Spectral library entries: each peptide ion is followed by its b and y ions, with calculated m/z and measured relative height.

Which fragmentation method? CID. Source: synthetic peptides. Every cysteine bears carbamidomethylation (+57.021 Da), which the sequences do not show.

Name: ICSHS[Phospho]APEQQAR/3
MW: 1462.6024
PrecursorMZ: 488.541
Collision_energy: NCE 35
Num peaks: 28
175.119 5 y1
246.156 7 y2
249.610 2 b4++
251.640 1 y4++
274.122 9 b2
333.109 3 b5++
361.154 1 b3
364.688 100 y6++
368.628 7 b6++
374.215 17 y3
400.206 6 y7++
417.154 4 b7++
481.676 21 b8++
483.706 1 y8++
498.213 3 b4
502.273 27 y4
545.705 11 b9++
552.235 6 y9++
595.751 30 y10++
609.734 6 b10++
631.316 9 y5
645.253 2 b11++
665.211 1 b5
675.766 23 y11++
728.369 15 y6
736.248 26 b6
799.406 1 y7
962.344 2 b8

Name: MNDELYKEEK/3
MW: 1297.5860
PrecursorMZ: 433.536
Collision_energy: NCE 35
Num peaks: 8
246.091 2 b2
276.155 5 y2
405.198 4 y3
469.745 2 y7++
512.226 2 b8++
527.259 15 y8++
576.747 6 b9++
584.280 100 y9++

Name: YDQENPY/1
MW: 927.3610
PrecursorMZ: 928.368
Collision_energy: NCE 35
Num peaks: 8
279.098 5 b2
393.177 9 y3
407.156 7 b3
522.219 2 y4
536.199 8 b4
650.242 100 b5
747.294 9 b6
765.305 1 y6